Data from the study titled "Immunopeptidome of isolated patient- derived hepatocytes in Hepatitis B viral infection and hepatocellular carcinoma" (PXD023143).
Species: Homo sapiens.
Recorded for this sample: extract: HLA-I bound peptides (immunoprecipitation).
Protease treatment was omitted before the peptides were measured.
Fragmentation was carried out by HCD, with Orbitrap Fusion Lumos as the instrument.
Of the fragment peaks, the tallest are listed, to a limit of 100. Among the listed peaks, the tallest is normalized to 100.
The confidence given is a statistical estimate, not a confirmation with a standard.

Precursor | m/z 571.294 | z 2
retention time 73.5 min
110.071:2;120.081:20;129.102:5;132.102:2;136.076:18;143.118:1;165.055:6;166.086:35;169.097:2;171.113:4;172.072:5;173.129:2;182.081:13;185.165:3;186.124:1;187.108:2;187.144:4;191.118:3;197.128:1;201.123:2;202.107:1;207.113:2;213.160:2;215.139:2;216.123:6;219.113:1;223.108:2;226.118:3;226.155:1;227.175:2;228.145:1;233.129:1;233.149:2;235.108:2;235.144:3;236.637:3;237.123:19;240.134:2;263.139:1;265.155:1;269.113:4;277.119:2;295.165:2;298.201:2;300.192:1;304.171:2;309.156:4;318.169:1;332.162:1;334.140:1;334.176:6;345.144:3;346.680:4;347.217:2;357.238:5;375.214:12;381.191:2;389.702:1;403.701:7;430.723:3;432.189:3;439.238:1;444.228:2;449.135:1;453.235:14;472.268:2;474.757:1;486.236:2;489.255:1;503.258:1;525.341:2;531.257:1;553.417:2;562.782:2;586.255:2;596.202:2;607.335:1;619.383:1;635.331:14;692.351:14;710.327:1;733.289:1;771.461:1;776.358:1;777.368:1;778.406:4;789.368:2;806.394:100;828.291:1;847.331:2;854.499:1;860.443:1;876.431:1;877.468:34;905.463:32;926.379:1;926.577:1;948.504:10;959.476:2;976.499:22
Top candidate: RAFPYGNVAF
Conf.: near certain
Other contenders: none
Calculated monoisotopic mass: 1140.5716 Da
Matched intensity: 71%
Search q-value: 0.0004
Source protein: Pre-mRNA 3'-end-processing factor FIP1 (FIP1L1, Q6UN15)
Organism: Homo sapiens
Neutral mass: 1140.573 Da
Assignments: immonium F = 120.081 | immonium Y = 136.076 | int(VA-CO) = 143.118 | y1 = 166.086 | int(VA) = 171.113 | int(GN) = 172.072 | y2-H2O = 219.113 | b2 = 228.145 | y2 = 237.123 | b5^2 = 318.169 | b6^2 = 346.680 | a3 = 347.217 | b3 = 375.214 | b7^2 = 403.701 | int(PYGN) = 432.189 | b8-H2O^2 = 444.228 | b8^2 = 453.235 | b4 = 472.268 | int(PYGNV) = 531.257 | precursor-NH3^2 = 562.782 | a5 = 607.335 | b5 = 635.331 | b6 = 692.351 | b7-NH3 = 789.368 | b7 = 806.394 | a8 = 877.468 | b8 = 905.463 | a9 = 948.504 | b9-NH3 = 959.476 | b9 = 976.499